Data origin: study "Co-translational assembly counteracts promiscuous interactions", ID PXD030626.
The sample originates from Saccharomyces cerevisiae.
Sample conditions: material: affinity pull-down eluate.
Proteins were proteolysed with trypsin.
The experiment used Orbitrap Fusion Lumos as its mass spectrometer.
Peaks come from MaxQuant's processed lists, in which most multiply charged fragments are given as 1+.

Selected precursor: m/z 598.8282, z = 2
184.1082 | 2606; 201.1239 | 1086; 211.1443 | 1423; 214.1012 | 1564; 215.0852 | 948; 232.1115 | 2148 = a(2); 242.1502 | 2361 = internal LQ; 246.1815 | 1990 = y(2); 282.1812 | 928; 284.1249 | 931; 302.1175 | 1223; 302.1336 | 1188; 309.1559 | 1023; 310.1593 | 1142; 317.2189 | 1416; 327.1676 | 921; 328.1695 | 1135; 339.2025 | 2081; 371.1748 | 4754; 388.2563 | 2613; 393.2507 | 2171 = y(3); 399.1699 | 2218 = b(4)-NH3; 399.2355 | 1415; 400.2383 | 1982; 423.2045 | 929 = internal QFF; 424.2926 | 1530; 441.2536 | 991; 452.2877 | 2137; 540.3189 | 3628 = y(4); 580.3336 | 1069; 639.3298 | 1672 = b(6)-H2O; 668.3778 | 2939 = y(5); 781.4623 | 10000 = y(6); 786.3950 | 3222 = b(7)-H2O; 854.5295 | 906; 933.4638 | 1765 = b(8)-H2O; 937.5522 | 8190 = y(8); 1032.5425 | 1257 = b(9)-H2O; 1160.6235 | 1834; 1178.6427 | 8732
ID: QMGVLQFFVK
Conf.: 99%
Modified residues: none
Formula: C57H89N13O13S
Mass error: -0.4 ppm
Source protein: Nucleoporin NUP133 (NUP133, P36161)
Residues: 471-480